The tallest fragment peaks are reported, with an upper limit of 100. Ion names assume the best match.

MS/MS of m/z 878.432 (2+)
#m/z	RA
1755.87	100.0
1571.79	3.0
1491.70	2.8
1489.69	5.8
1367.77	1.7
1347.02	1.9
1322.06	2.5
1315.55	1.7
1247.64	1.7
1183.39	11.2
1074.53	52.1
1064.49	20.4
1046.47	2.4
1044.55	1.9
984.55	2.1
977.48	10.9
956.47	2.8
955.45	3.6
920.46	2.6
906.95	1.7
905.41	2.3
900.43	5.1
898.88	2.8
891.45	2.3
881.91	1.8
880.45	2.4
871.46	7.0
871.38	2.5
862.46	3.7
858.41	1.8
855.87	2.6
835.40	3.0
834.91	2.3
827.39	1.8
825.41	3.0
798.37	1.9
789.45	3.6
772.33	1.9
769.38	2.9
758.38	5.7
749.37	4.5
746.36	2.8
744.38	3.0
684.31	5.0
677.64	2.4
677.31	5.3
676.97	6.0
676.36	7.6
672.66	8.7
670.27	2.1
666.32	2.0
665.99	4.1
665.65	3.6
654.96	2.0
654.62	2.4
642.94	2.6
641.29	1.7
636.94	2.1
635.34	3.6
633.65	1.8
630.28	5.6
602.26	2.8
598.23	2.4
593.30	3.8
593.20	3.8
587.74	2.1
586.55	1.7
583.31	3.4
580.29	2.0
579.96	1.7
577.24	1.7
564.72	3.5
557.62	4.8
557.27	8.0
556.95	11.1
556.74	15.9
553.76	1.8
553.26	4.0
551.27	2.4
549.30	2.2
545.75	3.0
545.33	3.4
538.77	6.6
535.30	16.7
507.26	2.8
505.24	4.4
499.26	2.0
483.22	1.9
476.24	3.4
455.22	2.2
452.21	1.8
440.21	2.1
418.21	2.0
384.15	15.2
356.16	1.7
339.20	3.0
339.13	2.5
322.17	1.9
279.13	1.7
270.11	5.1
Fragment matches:
758.38,y6
871.46,y7 +L
984.55,y8 +L
1571.79,y13
834.91,y14++ +P
641.29,b6
772.33,b7 +M
549.30,y9-H2O++
1755.87,prec
Peptide candidates:
  SPENVNMLLDQRPDK (90%)
PTMs: none
Formula: C73H122N22O26S
Theoretical neutral mass: 1754.8621 Da
Matched intensity: 24%
Bond coverage: 6 of 14
Protein match: Chaperonin Hsp20 (CPM_0924, A0A1N5UG09)
Protein positions: 74-88
Species: Cuniculiplasma divulgatum
Observed mass: 1754.849 Da

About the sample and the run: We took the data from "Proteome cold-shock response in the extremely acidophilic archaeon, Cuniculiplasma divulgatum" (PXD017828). The specimen is from Cuniculiplasma divulgatum. Sample conditions: strain: S5 (JCM 30642T); material: cells; medium: modified DSMZ medium 88. The sample was digested using trypsin.